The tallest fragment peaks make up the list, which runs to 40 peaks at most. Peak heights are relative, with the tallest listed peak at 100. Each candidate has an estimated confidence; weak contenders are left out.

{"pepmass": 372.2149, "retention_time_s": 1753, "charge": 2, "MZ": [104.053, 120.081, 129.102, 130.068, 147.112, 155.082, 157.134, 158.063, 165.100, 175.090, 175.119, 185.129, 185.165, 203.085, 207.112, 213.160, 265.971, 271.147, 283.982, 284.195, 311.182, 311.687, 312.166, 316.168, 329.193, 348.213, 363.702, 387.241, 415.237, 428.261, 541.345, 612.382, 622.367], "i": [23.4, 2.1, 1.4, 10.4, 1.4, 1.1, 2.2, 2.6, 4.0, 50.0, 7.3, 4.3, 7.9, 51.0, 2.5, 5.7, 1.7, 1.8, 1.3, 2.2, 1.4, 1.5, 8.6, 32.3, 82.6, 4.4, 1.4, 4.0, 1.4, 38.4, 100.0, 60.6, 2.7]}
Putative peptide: MALVPGR
Confidence: 99%
Formula: C32H58N10O8S; Monoisotopic mass: 742.4160 Da; Precursor mass error: -1.0 ppm; Explained intensity: 93%; Backbone bonds with an ion: 5 of 6; Precursor neutral mass: 742.415 Da; Order not shown by the fragments: P5-G6
Marked peaks:
m/z 541.345: y(5)
m/z 329.193: y(3)
m/z 612.382: y(6)
m/z 203.085: b(2)
m/z 175.090: a(2)
m/z 428.261: y(4)
m/z 316.168: b(3)
m/z 104.053: imm(M)
m/z 312.166: y(3)-17
m/z 185.165: internal LV-28
m/z 175.119: y(1)
m/z 213.160: internal LV
m/z 185.129: internal AL
m/z 387.241: a(4)
m/z 284.195: internal ALV
m/z 157.134: internal AL-28
m/z 415.237: b(4)
m/z 311.182: y(3)-18
m/z 363.702: prec-17(2+)
m/z 155.082: internal PG

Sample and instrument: Conditions of this sample: run type: standard. Which fragmentation method? HCD. Sample: chemically synthesised peptides.